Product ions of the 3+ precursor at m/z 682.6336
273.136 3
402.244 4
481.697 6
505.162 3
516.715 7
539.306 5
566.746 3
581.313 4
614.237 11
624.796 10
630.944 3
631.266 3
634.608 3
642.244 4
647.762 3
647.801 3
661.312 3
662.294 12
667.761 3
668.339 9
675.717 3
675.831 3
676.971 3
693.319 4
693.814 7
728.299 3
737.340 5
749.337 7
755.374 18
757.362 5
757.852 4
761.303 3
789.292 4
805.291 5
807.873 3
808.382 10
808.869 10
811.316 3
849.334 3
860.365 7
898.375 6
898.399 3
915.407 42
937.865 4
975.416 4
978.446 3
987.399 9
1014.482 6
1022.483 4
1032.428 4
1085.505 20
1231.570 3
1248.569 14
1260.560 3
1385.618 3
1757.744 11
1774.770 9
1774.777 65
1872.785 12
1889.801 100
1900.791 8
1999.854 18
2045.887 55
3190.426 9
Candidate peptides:
- [Carbamidomethyl]-VDC[Carbamidomethyl]TQHYAVC[Carbamidomethyl]SEHQVR (prob. 0.80)
- VD[Carbamidomethyl]C[Carbamidomethyl]TQHYAVC[Carbamidomethyl]SEHQVR (prob. 0.05)
Protein: Thioredoxin domain-containing protein 5 (Txndc5, Q91W90)
Position in protein: 231-246
Neutral mass: 2044.879 Da
Ions assigned (first sequence):
402.244 → y3
539.306 → y4
668.339 → y5
755.374 → y6
915.407 → y7
1014.482 → y8
1085.505 → y9
1248.569 → y10
624.796 → y10(2+)
1385.618 → y11
693.319 → y11(2+)
757.362 → y12(2+)
807.873 → y13(2+)
1774.777 → y14
1889.801 → y15
1032.428 → b8
516.715 → b8(2+)
898.375 → y7-NH3
1231.570 → y10-NH3
1757.744 → y14-NH3
1872.785 → y15-NH3
676.971 → p-NH3(3+)
2045.887 → p

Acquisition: Sample from Mus musculus. Experimental condition: material: sperm; genotype: wild type; extract: urea lysate, trypsin digest. Enzyme: trypsin. Spectrometer: timsTOF Pro.